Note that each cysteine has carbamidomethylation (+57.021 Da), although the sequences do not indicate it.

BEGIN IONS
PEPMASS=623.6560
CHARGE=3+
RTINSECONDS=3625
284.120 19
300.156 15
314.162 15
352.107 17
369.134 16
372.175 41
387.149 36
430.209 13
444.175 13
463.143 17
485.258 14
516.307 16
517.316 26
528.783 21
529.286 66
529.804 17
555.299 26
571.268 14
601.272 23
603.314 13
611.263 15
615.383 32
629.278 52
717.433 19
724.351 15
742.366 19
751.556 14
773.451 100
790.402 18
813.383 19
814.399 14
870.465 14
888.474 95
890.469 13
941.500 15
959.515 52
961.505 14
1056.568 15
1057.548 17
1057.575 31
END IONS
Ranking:
  EQEELLAPADGTVELVR, 0.99
Theoretical neutral mass: 1867.9527 Da | Precursor mass error: -3.5 ppm | Intensity explained: 60% | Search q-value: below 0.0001 | Precursor neutral mass: 1867.946 Da | Order not shown by the fragments: Q2-E3, E4-L5, G11-T12, E14-R17
Peak labels:
  369.13 b3-18
  372.18 int. EEL
  387.15 b3
  485.26 int. EELL
  516.31 y4
  528.78 y10^2
  555.30 y11-18^2
  611.26 b5-18
  615.38 y5
  629.28 b5
  724.35 b6-18
  742.37 b6
  773.45 y7
  813.38 b7
  870.47 y16^2
  888.47 y8
  941.50 y9-18
  959.52 y9
  1056.57 y10

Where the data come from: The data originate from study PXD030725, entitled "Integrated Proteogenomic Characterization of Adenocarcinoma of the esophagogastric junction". This sample is of Homo sapiens origin. Proteolysis: trypsin. Instrument = autoflex.